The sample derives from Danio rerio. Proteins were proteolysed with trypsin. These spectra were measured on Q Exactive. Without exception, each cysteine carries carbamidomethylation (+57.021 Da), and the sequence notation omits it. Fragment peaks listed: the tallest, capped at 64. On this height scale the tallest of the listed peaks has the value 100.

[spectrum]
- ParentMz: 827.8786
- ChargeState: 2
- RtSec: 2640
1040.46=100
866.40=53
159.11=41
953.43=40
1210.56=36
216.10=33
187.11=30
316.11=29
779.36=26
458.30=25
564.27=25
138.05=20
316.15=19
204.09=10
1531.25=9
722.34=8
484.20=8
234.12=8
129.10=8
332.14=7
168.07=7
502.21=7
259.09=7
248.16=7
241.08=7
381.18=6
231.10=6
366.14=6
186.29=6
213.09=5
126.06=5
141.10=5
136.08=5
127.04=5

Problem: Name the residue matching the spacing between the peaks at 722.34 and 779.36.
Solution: The gap amounts to 57.02; the matching residue is glycine (G) at residue mass 57.02.

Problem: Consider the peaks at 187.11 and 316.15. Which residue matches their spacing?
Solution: The spacing comes out at 129.04. That corresponds to glutamate (E), residue mass 129.04.

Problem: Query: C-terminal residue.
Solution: That is arginine (R).

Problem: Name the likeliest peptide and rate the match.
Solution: SVEEGLSSSGSAGSSGTR - 99%

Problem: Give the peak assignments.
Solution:
1040.46,y12
866.40,y10
159.11,a2
953.43,y11
1210.56,y14
216.10,internal GSA
187.11,b2
316.11,internal EEG
779.36,y9
564.27,y6
316.15,b3
722.34,y8
484.20,b5-H2O
502.21,b5
259.09,internal EE
241.08,internal EE-H2O
381.18,y9-H2O++
231.10,internal EE-CO

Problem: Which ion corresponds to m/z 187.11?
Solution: The peak at m/z 187.11 comes from b2, that is, the first 2 residues (SV), charge 1+.

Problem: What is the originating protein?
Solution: Polyribonucleotide 5'-hydroxyl-kinase Clp1 (clp1, E7F3I6), residues 9 to 26.